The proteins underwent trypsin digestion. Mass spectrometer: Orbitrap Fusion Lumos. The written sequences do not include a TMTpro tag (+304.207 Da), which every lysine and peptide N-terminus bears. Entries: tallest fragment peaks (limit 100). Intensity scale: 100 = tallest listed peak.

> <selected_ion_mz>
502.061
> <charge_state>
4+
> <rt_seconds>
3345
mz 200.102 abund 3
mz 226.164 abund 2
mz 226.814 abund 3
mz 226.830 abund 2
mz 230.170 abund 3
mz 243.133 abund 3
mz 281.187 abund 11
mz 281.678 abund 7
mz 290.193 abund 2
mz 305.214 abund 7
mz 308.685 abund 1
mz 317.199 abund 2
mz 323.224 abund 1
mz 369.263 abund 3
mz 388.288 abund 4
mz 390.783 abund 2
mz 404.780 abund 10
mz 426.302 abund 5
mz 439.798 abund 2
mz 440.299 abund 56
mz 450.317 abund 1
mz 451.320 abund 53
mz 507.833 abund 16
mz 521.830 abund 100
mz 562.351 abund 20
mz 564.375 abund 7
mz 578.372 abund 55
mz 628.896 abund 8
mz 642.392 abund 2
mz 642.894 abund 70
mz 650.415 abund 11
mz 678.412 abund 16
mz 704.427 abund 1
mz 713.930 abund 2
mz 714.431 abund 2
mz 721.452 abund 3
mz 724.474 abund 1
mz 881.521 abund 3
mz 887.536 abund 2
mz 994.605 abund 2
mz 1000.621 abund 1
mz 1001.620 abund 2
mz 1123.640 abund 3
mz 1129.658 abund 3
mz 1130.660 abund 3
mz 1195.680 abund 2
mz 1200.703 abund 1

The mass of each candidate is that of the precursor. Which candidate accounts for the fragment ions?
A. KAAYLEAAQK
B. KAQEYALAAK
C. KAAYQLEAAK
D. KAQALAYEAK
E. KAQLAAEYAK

The peptide is KAAYLEAAQK (A). Per candidate, the matched b and y ions number 13 for A, 4 for B, 7 for C, 4 for D and 4 for E.

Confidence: 99%
Annotation: 451.320 is y1, 226.164 is y1²⁺, 290.193 is y2²⁺, 650.415 is y3, 721.452 is y4, 369.263 is b1²⁺, 404.780 is b2²⁺, 440.299 is b3²⁺, 521.830 is b4²⁺, 578.372 is b5²⁺, 642.894 is b6²⁺, 678.412 is b7²⁺, 713.930 is b8²⁺, 562.351 is y2-NH3, 281.678 is y2-NH3²⁺, 317.199 is y3-NH3²⁺, 704.427 is y4-NH3, 200.102 is int(AQ), 243.133 is int(LE), 305.214 is cleaved tag, 714.431 is b8²⁺ iso1